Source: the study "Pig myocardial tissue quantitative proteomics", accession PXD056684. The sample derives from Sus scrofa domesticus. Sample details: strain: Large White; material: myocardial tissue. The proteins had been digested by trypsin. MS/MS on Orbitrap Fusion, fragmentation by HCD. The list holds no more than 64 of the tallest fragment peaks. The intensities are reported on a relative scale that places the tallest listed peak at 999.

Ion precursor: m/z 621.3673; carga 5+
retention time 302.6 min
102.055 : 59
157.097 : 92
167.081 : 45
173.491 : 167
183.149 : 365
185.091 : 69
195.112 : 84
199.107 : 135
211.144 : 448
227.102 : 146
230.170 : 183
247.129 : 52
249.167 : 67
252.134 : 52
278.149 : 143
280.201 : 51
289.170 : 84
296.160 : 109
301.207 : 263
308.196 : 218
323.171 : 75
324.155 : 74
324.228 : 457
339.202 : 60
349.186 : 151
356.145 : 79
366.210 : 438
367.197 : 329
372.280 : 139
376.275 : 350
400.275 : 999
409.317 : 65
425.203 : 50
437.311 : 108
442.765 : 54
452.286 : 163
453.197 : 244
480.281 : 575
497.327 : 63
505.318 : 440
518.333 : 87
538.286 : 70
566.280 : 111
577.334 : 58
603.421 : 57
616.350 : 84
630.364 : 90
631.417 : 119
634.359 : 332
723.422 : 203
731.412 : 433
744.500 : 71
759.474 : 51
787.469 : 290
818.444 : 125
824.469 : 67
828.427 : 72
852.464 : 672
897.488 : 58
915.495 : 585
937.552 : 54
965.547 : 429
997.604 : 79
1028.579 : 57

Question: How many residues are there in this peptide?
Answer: 25 residues in total.

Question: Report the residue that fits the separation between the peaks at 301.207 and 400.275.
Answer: It works out to 99.068, which fits valine (V) (residue mass 99.068).

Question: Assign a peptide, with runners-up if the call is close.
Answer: [+229.1629]-AVPPEEIPPTAIPPIPLLLPSPEEK[+229.1629]
Confidence: 99%

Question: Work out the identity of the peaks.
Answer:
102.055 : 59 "immonium E"
157.097 : 92 "int(PS-CO)"
167.081 : 45 "int(PS-H2O)"
173.491 : 167 "n/a"
183.149 : 365 "int(IP-CO)"
185.091 : 69 "int(PS)"
195.112 : 84 "int(PP)"
199.107 : 135 "int(PT)"
211.144 : 448 "int(IP)"
227.102 : 146 "int(PE)"
230.170 : 183 "tag ion"
247.129 : 52 "n/a"
249.167 : 67 "n/a"
252.134 : 52 "n/a"
278.149 : 143 "int(PPT-H2O)"
280.201 : 51 "n/a"
289.170 : 84 "n/a"
296.160 : 109 "int(PPT)"
301.207 : 263 "b1"
308.196 : 218 "int(IPP)"
323.171 : 75 "n/a"
324.155 : 74 "int(PPE)"
324.228 : 457 "int(IPL)"
339.202 : 60 "n/a"
349.186 : 151 "n/a"
356.145 : 79 "int(PEE)"
366.210 : 438 "y4(2+)"
367.197 : 329 "int(PPTA)"
372.280 : 139 "a2"
376.275 : 350 "y1"
400.275 : 999 "b2"
409.317 : 65 "n/a"
425.203 : 50 "n/a"
437.311 : 108 "int(IPLL)"
442.765 : 54 "n/a"
452.286 : 163 "n/a"
453.197 : 244 "int(PPEE)"
480.281 : 575 "int(PPTAI)"
497.327 : 63 "b3"
505.318 : 440 "y2"
518.333 : 87 "int(PPIPL)"
538.286 : 70 "n/a"
566.280 : 111 "int(PPEEI)"
577.334 : 58 "int(PPTAIP)"
603.421 : 57 "n/a"
616.350 : 84 "y3-H2O"
630.364 : 90 "n/a"
631.417 : 119 "int(PPIPLL)"
634.359 : 332 "y3"
723.422 : 203 "b5"
731.412 : 433 "y4"
744.500 : 71 "n/a"
759.474 : 51 "n/a"
787.469 : 290 "n/a"
818.444 : 125 "y5"
824.469 : 67 "a6"
828.427 : 72 "n/a"
852.464 : 672 "b6"
897.488 : 58 "y6-H2O"
915.495 : 585 "y6"
937.552 : 54 "a7"
965.547 : 429 "b7"
997.604 : 79 "n/a"
1028.579 : 57 "y7"